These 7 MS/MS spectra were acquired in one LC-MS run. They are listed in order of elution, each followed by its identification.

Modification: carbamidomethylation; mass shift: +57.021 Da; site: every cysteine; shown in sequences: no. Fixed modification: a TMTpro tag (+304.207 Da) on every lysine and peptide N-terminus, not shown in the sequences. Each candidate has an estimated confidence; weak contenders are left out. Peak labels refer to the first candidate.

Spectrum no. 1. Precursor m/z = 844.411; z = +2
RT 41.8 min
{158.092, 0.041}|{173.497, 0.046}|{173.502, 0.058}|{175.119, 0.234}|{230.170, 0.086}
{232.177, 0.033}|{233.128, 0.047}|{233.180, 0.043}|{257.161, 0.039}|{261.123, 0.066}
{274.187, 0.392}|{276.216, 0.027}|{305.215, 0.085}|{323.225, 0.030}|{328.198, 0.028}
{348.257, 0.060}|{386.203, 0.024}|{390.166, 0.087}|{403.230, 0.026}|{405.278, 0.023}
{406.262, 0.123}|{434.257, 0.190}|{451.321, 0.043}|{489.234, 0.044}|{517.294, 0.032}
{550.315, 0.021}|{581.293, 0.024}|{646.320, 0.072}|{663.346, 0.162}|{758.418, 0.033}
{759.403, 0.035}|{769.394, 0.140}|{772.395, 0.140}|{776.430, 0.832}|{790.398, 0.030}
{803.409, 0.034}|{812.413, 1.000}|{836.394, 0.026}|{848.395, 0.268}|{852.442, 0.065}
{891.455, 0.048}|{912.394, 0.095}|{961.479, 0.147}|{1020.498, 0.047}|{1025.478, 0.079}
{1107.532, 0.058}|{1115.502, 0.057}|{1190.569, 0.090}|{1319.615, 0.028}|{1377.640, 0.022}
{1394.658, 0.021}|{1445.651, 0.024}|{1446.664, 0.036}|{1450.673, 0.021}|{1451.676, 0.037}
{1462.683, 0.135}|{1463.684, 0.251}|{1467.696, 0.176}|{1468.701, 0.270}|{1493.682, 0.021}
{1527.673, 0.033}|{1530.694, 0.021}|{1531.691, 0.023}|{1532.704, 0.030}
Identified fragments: [(175.119, "y1 +R"), (274.187, "y2 +V"), (403.230, "y3 +E"), (663.346, "y5 +PY"), (776.430, "y6 +L"), (891.455, "y7 +D"), (1020.498, "y8 +E"), (1107.532, "y9 +S"), (434.257, "b1 +E"), (581.293, "b2 +M[Oxidation]"), (912.394, "b5 +SED"), (1025.478, "b6 +L"), (158.092, "y1-NH3"), (257.161, "y2-NH3"), (386.203, "y3-NH3"), (646.320, "y5-NH3"), (758.418, "y6-H2O"), (759.403, "y6-NH3"), (1190.569, "y10-CH4SO"), (517.294, "b2-CH4SO"), (848.395, "b5-CH4SO"), (961.479, "b6-CH4SO"), (406.262, "a1"), (812.413, "p-CH4SO²⁺"), (390.166, "internal PYE"), (489.234, "internal DLPY"), (305.215, "intact tag")]
Ranking:
* EM[Oxidation]SEDLPYEVR | 0.99
Modified residues: oxidation on M2
Elemental formula: C66[13C]7H115N15[15N]2O26S
Bond coverage: 9 of 10
Order not shown by the fragments: P7-Y8

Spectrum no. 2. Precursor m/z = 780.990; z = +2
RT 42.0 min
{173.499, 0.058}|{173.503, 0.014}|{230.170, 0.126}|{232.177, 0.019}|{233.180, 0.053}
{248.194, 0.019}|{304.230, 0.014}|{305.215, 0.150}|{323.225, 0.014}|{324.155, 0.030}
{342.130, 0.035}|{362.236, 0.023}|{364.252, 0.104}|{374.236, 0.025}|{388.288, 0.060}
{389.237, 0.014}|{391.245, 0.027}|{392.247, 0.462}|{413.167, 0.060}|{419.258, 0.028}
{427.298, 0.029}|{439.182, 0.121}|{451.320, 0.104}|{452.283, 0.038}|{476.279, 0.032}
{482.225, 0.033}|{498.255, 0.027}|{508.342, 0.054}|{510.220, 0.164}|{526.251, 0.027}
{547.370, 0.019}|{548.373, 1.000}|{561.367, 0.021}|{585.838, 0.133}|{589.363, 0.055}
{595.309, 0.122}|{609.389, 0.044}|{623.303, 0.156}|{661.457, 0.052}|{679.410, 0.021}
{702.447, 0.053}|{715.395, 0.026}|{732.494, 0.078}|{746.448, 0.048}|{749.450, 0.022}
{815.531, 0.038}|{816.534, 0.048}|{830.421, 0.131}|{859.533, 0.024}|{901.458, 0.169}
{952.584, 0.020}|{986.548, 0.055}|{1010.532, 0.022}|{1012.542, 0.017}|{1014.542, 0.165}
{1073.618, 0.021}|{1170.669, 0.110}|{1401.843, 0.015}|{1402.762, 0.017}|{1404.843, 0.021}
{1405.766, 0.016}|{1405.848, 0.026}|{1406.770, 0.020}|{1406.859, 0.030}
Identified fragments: [(451.320, "y1 +K"), (508.342, "y2 +G"), (609.389, "y3 +T"), (746.448, "y4 +H"), (859.533, "y5 +L"), (419.258, "b1 +N"), (476.279, "b2 +G"), (589.363, "b3 +L"), (702.447, "b4 +I"), (815.531, "b5 +L"), (952.584, "b6 +H"), (561.367, "a3"), (305.215, "intact tag")]
Ranking:
* NGLILHTGK | 0.90
Modified residues: only the fixed ones
Elemental formula: C58[13C]14H123N15[15N]4O18
Bond coverage: 8 of 8
Order not shown by the fragments: none
Probable co-eluting peptide: SPPEDAIPK, charge 2, m/z 781.45; its peaks: y2 548.373, y3 661.457, b4 715.395, y4 732.494, b5 830.421, b6 901.458, b7 1014.542, y7 1073.618, y8 1170.669

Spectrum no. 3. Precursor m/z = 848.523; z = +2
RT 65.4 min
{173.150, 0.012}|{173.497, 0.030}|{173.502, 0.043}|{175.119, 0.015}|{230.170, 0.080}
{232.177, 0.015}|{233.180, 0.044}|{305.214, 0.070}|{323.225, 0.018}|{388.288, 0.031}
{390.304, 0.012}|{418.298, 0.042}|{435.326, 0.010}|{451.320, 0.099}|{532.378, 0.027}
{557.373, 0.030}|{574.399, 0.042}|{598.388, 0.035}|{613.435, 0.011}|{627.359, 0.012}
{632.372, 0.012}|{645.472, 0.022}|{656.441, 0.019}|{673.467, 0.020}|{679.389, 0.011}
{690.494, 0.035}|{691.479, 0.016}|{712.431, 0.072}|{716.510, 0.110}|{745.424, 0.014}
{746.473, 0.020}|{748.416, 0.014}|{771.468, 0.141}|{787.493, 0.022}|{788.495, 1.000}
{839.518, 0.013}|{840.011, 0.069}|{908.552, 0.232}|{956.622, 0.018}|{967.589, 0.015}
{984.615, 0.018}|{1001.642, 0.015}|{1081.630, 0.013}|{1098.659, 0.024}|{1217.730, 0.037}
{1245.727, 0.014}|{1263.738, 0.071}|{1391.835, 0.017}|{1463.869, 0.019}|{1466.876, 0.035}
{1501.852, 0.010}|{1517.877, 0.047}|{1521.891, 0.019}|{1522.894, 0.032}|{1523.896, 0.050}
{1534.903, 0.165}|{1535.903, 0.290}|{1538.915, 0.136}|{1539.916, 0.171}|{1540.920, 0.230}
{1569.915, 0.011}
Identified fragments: [(451.320, "y1 +K"), (598.388, "y2 +F"), (712.431, "y3 +N"), (908.552, "y5 +PV"), (418.298, "b1 +L"), (574.399, "b2 +R"), (673.467, "b3 +V"), (788.495, "b4 +D"), (984.615, "b6 +PV"), (1098.659, "b7 +N"), (1245.727, "b8 +F"), (557.373, "b2-NH3"), (656.441, "b3-NH3"), (771.468, "b4-NH3"), (967.589, "b6-NH3"), (1081.630, "b7-NH3"), (390.304, "a1"), (645.472, "a3"), (956.622, "a6"), (1217.730, "a8"), (839.518, "p-H2O²⁺"), (840.011, "p-NH3²⁺"), (305.214, "intact tag")]
Ranking:
* LRVDPVNFK | 0.99
Modified residues: only the fixed ones
Elemental formula: C66[13C]14H132N16[15N]4O19
Bond coverage: 7 of 8
Order not shown by the fragments: P5-V6

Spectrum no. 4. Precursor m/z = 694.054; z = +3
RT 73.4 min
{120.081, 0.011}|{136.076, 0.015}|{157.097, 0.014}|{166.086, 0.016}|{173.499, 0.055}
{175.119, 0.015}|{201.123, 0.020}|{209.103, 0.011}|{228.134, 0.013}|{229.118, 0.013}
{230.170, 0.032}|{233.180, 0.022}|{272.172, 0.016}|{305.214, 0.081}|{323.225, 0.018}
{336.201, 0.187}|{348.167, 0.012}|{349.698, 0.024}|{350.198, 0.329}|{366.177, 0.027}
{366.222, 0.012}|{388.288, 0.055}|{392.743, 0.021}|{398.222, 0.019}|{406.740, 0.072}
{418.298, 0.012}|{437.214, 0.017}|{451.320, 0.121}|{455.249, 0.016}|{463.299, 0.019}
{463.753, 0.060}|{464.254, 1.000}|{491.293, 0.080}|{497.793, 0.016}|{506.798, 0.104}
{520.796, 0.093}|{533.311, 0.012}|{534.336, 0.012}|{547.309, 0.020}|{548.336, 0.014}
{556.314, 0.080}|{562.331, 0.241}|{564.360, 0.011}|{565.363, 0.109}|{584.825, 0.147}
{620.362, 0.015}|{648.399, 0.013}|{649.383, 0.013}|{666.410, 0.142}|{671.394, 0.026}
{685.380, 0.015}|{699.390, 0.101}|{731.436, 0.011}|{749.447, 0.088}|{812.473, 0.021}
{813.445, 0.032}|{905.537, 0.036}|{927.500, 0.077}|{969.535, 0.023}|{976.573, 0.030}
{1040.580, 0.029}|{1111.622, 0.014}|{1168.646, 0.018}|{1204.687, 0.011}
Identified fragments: [(451.320, "y1 +K"), (565.363, "y2 +N"), (666.410, "y3 +T"), (813.445, "y4 +M[Oxidation]"), (969.535, "y6 +GV"), (491.293, "b1 +W"), (562.331, "b2 +A"), (699.390, "b3 +H"), (350.198, "b3²⁺"), (812.473, "b4 +L"), (406.740, "b4²⁺"), (927.500, "b5 +D"), (464.254, "b5²⁺"), (1040.580, "b6 +I"), (520.796, "b6²⁺"), (1111.622, "b7 +A"), (556.314, "b7²⁺"), (1168.646, "b8 +G"), (584.825, "b8²⁺"), (548.336, "y2-NH3"), (648.399, "y3-H2O"), (649.383, "y3-NH3"), (749.447, "y4-CH4SO"), (398.222, "y4-H2O²⁺"), (905.537, "y6-CH4SO"), (976.573, "y7-CH4SO"), (1204.687, "y9-CH4SO"), (455.249, "b5-H2O²⁺"), (547.309, "b7-H2O²⁺"), (463.299, "a1"), (534.336, "a2"), (671.394, "a3"), (157.097, "internal GV"), (201.123, "internal LD-CO"), (209.103, "internal AH"), (228.134, "internal AGV"), (229.118, "internal LD"), (366.177, "internal HLD"), (437.214, "internal AHLD"), (305.214, "intact tag")]
Ranking:
* WAHLDIAGVM[Oxidation]TNK | 0.99
Modified residues: oxidation on M10
Elemental formula: C81[13C]14H152N20[15N]4O25S
Bond coverage: 12 of 12
Order not shown by the fragments: none

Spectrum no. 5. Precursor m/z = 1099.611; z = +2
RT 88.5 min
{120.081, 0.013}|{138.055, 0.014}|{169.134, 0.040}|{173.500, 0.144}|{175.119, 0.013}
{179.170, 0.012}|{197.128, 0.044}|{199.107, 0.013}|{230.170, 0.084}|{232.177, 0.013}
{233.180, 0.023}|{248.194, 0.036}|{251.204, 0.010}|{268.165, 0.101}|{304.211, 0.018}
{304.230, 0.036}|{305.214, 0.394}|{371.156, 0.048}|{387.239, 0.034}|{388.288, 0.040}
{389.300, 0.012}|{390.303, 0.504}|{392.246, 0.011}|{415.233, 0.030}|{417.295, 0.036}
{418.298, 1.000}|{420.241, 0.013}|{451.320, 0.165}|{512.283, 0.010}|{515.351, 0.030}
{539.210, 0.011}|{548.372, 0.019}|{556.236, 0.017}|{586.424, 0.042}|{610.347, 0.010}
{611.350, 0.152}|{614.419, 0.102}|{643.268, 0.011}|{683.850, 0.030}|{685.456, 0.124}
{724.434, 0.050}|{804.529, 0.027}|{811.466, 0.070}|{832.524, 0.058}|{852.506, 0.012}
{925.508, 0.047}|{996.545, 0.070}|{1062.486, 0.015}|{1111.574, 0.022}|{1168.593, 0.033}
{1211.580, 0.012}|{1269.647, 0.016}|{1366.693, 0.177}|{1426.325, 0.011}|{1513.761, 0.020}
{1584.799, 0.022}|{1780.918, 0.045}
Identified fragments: [(451.320, "y1 +K"), (611.350, "y2 +C"), (724.434, "y3 +L"), (811.466, "y4 +S"), (925.508, "y5 +N"), (996.545, "y6 +A"), (1111.574, "y7 +D"), (1168.593, "y8 +G"), (1269.647, "y9 +T"), (1366.693, "y10 +P"), (683.850, "y10²⁺"), (1513.761, "y11 +F"), (1584.799, "y12 +A"), (1780.918, "y14 +PV"), (418.298, "b1 +I"), (515.351, "b2 +P"), (614.419, "b3 +V"), (685.456, "b4 +A"), (832.524, "b5 +F"), (390.303, "a1"), (586.424, "a3"), (804.529, "a5"), (169.134, "internal PV-CO"), (197.128, "internal PV"), (199.107, "internal PT"), (268.165, "internal PVA"), (371.156, "internal PTGD"), (415.233, "internal PVAF"), (512.283, "internal PVAFP"), (556.236, "internal PTGDAN"), (120.081, "immonium F"), (305.214, "intact tag")]
Ranking:
* IPVAFPTGDANSLCK | 0.99
Modified residues: only the fixed ones
Elemental formula: C86[13C]14H162N20[15N]4O28S
Bond coverage: 14 of 14
Order not shown by the fragments: none

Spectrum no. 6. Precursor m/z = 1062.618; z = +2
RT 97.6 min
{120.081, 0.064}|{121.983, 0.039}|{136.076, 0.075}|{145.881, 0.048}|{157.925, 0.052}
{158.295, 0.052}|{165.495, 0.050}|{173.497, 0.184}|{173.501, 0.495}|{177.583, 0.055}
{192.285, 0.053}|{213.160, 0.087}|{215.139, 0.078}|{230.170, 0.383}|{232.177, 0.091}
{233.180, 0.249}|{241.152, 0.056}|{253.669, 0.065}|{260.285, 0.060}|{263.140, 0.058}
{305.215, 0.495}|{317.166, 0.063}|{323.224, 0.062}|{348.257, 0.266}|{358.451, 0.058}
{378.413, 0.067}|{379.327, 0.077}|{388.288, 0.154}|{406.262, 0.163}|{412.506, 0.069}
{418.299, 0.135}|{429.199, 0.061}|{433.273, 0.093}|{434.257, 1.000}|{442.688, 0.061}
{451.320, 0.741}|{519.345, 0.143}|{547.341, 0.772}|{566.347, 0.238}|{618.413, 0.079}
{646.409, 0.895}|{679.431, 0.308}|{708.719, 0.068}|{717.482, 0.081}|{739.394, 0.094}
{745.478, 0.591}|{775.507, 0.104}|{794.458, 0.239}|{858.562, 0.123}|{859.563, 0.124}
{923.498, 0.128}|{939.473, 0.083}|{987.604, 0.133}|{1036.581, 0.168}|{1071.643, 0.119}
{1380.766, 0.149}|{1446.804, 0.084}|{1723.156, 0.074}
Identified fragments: [(451.320, "y1 +K"), (566.347, "y2 +D"), (679.431, "y3 +I"), (794.458, "y4 +D"), (923.498, "y5 +E"), (1036.581, "y6 +L"), (434.257, "b1 +E"), (547.341, "b2 +I"), (646.409, "b3 +V"), (745.478, "b4 +V"), (858.562, "b5 +L"), (987.604, "b6 +E"), (406.262, "a1"), (519.345, "a2"), (618.413, "a3"), (717.482, "a4"), (213.160, "internal IV"), (215.139, "internal TL"), (305.215, "intact tag"), (859.563, "b5 M+1")]
Ranking:
* EIVVLETLEDIDK | 0.99
Modified residues: only the fixed ones
Elemental formula: C83[13C]14H164N16[15N]4O31
Bond coverage: 12 of 12
Order not shown by the fragments: none

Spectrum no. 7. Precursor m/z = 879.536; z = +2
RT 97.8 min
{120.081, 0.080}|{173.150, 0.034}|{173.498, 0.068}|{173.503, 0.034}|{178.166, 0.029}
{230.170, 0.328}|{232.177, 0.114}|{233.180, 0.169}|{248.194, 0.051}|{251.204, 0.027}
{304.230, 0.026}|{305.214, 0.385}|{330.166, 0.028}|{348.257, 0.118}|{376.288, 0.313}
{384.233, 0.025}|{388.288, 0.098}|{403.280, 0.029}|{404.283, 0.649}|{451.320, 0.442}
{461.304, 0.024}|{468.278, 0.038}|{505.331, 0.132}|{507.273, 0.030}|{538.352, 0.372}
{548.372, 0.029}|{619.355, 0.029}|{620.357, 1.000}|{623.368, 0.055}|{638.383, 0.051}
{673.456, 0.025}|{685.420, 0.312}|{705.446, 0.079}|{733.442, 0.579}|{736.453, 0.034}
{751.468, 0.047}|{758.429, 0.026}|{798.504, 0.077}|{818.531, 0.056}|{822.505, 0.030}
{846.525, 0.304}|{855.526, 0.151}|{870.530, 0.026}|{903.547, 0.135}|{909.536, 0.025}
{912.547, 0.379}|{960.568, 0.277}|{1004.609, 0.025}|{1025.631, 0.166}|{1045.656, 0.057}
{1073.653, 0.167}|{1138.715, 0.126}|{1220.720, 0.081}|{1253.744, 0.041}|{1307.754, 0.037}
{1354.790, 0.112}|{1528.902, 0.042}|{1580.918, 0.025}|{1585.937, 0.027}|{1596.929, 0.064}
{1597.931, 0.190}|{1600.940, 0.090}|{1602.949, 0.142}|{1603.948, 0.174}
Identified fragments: [(451.320, "y1 +K"), (538.352, "y2 +S"), (685.420, "y3 +F"), (798.504, "y4 +L"), (855.526, "y5 +G"), (912.547, "y6 +G"), (1025.631, "y7 +L"), (1138.715, "y8 +L"), (1253.744, "y9 +D"), (1354.790, "y10 +T"), (404.283, "b1 +V"), (505.331, "b2 +T"), (620.357, "b3 +D"), (733.442, "b4 +L"), (846.525, "b5 +L"), (903.547, "b6 +G"), (960.568, "b7 +G"), (1073.653, "b8 +L"), (1220.720, "b9 +F"), (1307.754, "b10 +S"), (376.288, "a1"), (705.446, "a4"), (818.531, "a5"), (1045.656, "a8"), (870.530, "p-H2O²⁺"), (330.166, "internal TDL"), (120.081, "immonium F"), (305.214, "intact tag")]
Ranking:
* VTDLLGGLFSK | 0.99
Modified residues: only the fixed ones
Elemental formula: C69[13C]14H138N14[15N]4O22
Bond coverage: 10 of 10
Order not shown by the fragments: none

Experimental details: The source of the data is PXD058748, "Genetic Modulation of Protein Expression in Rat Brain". The biological material was derived from Rattus norvegicus. Experimental condition: material: whole brain. Peptides were generated by digestion with trypsin. Instrument: Orbitrap Fusion, HCD.